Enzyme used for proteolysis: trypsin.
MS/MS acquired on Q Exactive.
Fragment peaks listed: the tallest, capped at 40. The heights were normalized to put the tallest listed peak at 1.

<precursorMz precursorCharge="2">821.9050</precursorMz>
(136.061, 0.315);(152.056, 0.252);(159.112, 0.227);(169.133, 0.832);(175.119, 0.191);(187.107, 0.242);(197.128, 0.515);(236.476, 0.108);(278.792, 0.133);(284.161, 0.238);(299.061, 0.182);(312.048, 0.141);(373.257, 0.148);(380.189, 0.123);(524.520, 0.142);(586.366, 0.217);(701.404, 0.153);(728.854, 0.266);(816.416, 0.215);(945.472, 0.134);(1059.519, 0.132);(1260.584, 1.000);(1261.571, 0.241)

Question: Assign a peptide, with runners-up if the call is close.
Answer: SVPVSNNEDDNVVVR (99%)

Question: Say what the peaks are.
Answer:
  175.119 y1
  373.257 y3
  586.366 y5
  701.404 y6
  816.416 y7
  945.472 y8
  1059.519 y9
  1260.584 y11
  728.854 y13++
  187.107 b2
  284.161 b3
  159.112 a2
  169.133 int(VP-CO)
  197.128 int(VP)

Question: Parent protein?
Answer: Serine--tRNA ligase, cytoplasmic (AFUA_5G05490, Q4WTN3, Aspergillus fumigatus), residues 115 to 129.

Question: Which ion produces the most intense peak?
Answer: The peak at m/z 1260.584 belongs to y11, i.e. the last 11 residues (SNNEDDNVVVR), charge 1+.

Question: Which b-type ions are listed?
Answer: b2 and b3.

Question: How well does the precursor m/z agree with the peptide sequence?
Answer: Against the calculated m/z of 821.9052, the error is -0.2 ppm.